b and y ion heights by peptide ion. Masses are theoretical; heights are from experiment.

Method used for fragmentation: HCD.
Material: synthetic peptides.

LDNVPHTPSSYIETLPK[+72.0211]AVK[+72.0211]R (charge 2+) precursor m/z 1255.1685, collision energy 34
175.119	18	y1
229.118	9	b2
343.161	31	b3
375.235	7	y2
442.230	12	b4
545.341	6	y4
676.341	8	b6
777.389	18	b7
842.509	41	y6
955.594	11	y7
1034.557	15	y17²⁺
1056.641	12	y8
1185.684	14	y9
1298.768	12	y10
1461.831	11	y11
1732.948	100	y14
1833.996	11	y15
1971.055	10	y16

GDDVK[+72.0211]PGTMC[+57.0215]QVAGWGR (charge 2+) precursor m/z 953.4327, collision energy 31
173.056	10	b2
175.119	9	y1
232.140	41	y2
288.083	100	b3
387.151	59	b4
418.220	6	y3
475.241	36	y4
532.742	1	y9²⁺
546.278	39	y5
587.267	40	b5
611.776	1	y11²⁺
645.347	17	y6
680.797	6	b12²⁺
684.320	1	b6
741.341	1	b7
773.405	10	y7
809.895	1	y14²⁺
842.389	2	b8
1222.546	8	y11
1319.598	1	y12
1360.587	6	b12
1488.646	1	b14
1731.746	1	b16

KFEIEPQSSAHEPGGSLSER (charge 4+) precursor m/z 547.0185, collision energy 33
175.119	87	y1
252.642	3	y4²⁺
276.171	6	b2
304.162	4	y2
391.194	47	y3
401.706	16	y8²⁺
405.213	15	b3
481.227	3	y14³⁺
504.278	9	y4
513.578	4	y15³⁺
518.297	51	b4
534.757	6	y10²⁺
570.276	3	y11²⁺
591.310	3	y5
613.792	5	y12²⁺
647.340	33	b5
648.331	19	y6
657.308	27	y13²⁺
692.331	7	b12²⁺
705.353	15	y7
721.337	6	y14²⁺
744.393	4	b6
769.863	9	y15²⁺
802.405	100	y8
931.448	14	y9

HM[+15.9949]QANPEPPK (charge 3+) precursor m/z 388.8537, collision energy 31
143.054	1	b2²⁺
147.113	24	y1
171.113	7	y3²⁺
207.084	17	b3²⁺
242.602	4	b4²⁺
244.166	25	y2
284.160	22	y5²⁺
285.102	18	b2
299.624	7	b5²⁺
341.182	8	y6²⁺
341.218	100	y3
348.150	1	b6²⁺
413.160	34	b3
484.197	21	b4
509.724	1	b9²⁺
514.247	5	y9²⁺
567.314	56	y5
598.240	61	b5
681.357	9	y6
752.394	1	y7

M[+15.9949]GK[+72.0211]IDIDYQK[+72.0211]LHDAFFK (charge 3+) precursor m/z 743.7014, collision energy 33
147.113	60	y1
205.064	16	b2
221.128	6	y3²⁺
294.181	44	y2
405.180	100	b3
441.250	17	y3
512.287	23	y4
539.290	7	y8²⁺
627.314	19	y5
633.291	7	b5
684.851	22	y10²⁺
742.364	25	y11²⁺
746.375	8	b6
764.373	49	y6
798.906	21	y12²⁺
856.420	23	y13²⁺
877.457	40	y7
912.962	26	y14²⁺
1077.573	39	y8
1205.631	13	y9
1368.695	11	y10
1483.722	20	y11
1711.833	8	y13

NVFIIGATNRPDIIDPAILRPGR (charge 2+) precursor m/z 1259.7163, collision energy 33
175.119	2	y1
214.119	4	b2
329.193	7	y3
361.187	9	b3
474.271	5	b4
587.355	2	b5
879.552	100	y8
1086.605	6	b10
1095.623	5	b20²⁺
1172.660	4	b22²⁺
1220.747	9	y11
1298.685	25	b12
1639.880	95	b15

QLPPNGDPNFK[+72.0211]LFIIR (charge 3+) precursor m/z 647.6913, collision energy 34
175.119	48	y1
242.150	21	b2
288.203	31	y2
339.203	6	b3
401.287	29	y3
548.355	76	y4
610.364	9	y9²⁺
661.440	100	y5
722.347	6	b7
850.462	17	y14²⁺
861.556	41	y6
933.442	4	b9
1008.624	30	y7
1080.511	9	b10
1122.667	8	y8
1219.720	26	y9

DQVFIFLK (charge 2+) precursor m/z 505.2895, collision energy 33
147.113	37	y1
244.093	100	b2
260.197	31	y2
343.161	12	b3
407.265	64	y3
520.349	27	y4
667.418	54	y5
766.486	45	y6

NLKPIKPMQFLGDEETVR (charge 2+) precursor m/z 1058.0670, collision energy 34
175.119	28	y1
228.134	25	b2
375.235	9	y3
453.282	9	b4
504.278	7	y4
566.366	8	b5
633.320	34	y5
775.388	19	y13²⁺
805.369	13	y7
880.456	20	y15²⁺
918.453	6	y8
944.503	6	y16²⁺
1065.521	12	y9
1193.580	9	y10
1324.620	7	y11
1421.673	100	y12
1549.768	23	y13
1759.905	53	y15